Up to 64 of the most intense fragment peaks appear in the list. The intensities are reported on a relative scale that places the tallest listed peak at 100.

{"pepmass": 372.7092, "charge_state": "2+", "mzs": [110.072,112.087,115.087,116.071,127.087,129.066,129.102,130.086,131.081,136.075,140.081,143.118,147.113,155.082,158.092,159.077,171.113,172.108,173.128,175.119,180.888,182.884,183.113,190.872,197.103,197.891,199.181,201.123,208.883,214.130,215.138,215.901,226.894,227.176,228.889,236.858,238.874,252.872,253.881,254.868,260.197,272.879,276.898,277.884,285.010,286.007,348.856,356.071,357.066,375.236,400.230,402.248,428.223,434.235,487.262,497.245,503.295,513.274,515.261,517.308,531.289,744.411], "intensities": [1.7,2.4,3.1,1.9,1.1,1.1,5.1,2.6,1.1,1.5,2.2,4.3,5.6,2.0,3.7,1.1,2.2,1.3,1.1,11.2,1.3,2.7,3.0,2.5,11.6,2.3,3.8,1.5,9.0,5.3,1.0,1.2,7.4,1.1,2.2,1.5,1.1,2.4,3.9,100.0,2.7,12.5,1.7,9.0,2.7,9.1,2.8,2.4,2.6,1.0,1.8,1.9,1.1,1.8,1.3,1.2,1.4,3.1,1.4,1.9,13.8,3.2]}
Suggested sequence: GRPTTGR
Confidence: fairly high, 90%
PTMs: none; Chemical formula: C29H53N13O10; Theoretical neutral mass: 743.4038 Da; Precursor mass error: +0.0 ppm; Share of listed intensity explained: 19%; Bond coverage: 4 of 6; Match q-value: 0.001; From protein: Phycobiliprotein ApcE (apcE, P28035); Organism: Synechococcus sp.; Precursor neutral mass: 743.404 Da; Cleavage: one end was not made by the enzyme; Order not shown by the fragments: G1-R2
Ion assignments:
| m/z | ion |
|---|---|
| 175.119 | y1 |
| 434.235 | y4 |
| 531.289 | y5 |
| 214.130 | b2 |
| 513.274 | b5 |
| 158.092 | y1-NH3 |
| 197.103 | b2-NH3 |
| 744.411 | prec |
| 112.087 | imm. R-NH3 |

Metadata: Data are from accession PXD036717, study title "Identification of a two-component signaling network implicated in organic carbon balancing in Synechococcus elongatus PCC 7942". The sample material stems from Synechococcus elongatus PCC 7942 = FACHB-805. Sample conditions: strain: PCC 7942; material: cells; genotype: sucrose export strain (CscB-SPS); extract: streptavidin-enriched biotinylated proteins; comparison: ManS-APEX2 bait versus parent strain without fusion. Digestion was done with trypsin. Instrument of acquisition: Q Exactive. Fragment m/z values are singly charged equivalents where a charge could be assigned, and as recorded otherwise.